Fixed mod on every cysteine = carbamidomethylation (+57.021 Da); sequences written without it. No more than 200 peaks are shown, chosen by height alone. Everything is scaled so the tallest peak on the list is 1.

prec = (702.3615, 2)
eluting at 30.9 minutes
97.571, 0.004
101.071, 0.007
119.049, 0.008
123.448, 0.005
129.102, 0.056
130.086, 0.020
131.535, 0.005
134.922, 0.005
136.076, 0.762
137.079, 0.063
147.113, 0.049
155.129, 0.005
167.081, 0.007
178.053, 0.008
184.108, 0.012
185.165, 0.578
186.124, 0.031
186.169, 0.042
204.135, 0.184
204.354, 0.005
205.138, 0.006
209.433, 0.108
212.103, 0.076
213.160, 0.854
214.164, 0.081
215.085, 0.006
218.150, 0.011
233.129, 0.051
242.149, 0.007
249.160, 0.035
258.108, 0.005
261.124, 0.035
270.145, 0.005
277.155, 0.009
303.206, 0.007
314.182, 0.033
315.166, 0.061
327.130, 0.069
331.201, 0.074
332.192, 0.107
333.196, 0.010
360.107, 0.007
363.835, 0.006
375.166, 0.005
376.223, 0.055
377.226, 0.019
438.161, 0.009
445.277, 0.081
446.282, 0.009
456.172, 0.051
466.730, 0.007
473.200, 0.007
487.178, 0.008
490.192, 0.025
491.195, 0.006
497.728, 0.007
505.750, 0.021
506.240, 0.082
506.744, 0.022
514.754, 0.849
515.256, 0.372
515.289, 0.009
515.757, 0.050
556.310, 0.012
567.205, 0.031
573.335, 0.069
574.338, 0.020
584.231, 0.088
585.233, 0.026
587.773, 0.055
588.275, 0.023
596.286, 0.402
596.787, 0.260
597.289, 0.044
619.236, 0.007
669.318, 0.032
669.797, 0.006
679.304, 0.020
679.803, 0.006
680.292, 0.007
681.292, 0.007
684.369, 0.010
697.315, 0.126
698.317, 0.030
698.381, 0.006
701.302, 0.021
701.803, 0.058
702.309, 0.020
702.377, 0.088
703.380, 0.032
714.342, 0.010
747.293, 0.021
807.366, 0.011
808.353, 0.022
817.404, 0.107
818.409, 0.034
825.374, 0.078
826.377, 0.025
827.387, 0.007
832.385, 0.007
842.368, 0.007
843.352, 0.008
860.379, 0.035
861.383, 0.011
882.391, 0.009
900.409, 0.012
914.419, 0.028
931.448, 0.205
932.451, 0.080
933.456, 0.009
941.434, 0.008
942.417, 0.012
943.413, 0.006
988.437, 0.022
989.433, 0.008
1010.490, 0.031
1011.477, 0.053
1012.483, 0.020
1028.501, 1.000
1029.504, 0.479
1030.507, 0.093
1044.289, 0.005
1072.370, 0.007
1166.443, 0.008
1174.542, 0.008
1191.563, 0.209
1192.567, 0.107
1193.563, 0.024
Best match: VLYPNDEQIQGK
Confidence: 0.99
Other contenders: none in contention
Error: -0.6 ppm
Explained intensity: 90%
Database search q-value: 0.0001
Taxon: Synechocystis sp.
Marked peaks:
1028.501,y9
213.160,b2
514.754,y9(2+)
136.076,imm Y
185.165,a2
1029.504,y9 iso1
596.286,y10(2+)
515.256,y9(2+) iso1
596.787,y10(2+) iso1
1191.563,y10
931.448,y8
204.135,y2
697.315,int. PNDEQI
1192.567,y10 iso1
332.192,y3
817.404,y7
1030.507,y9 iso2
584.231,int. PNDEQ
506.240,y9-NH3(2+)
445.277,y4
214.164,b2 iso1
932.451,y8 iso1
212.103,int. PN
573.335,y5
327.130,int. PND
137.079,imm Y iso1
315.166,y3-NH3
129.102,y1-H2O
376.223,b3
587.773,y10-NH3(2+)
1011.477,y9-NH3
233.129,int. YP-CO
456.172,int. PNDE
515.757,y9(2+) iso2
147.113,y1
597.289,y10(2+) iso2
186.169,a2 iso1
249.160,int. LY-CO
261.124,int. YP
818.409,y7 iso1
314.182,y3-H2O
186.124,y2-H2O
1010.490,y9-H2O
698.317,int. PNDEQI iso1
914.419,y8-NH3
585.233,int. PNDEQ iso1
490.192,int. YPND
1193.563,y10 iso2
588.275,y10-NH3(2+) iso1
506.744,y9-NH3(2+) iso1
505.750,y9-H2O(2+)
1012.483,y9-NH3 iso1
130.086,y1-NH3
574.338,y5 iso1
377.226,b3 iso1
184.108,int. PN-CO
942.417,b8-NH3
556.310,y5-NH3
333.196,y3 iso1
684.369,y6-H2O
277.155,int. LY
933.456,y8 iso2
446.282,y4 iso1
487.178,int. NDEQ
941.434,b8-H2O
1174.542,y10-NH3
101.071,imm Q
242.149,int. QI
205.138,y2 iso1
491.195,int. YPND iso1
943.413,b8-NH3 iso1
375.166,int. YPN
258.108,int. EQ

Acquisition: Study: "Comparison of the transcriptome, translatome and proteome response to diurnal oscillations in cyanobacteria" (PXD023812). The sample material stems from Synechocystis sp. PCC 6803 substr. GT-I. Sample details: strain: PCC 6803 substrain GT-I; material: cells; medium: BG-11; setting: turbidostat photobioreactor, artificial day-night light regime, 7% CO2. Digest: trypsin. Instrument and fragmentation method: Q Exactive HF, HCD.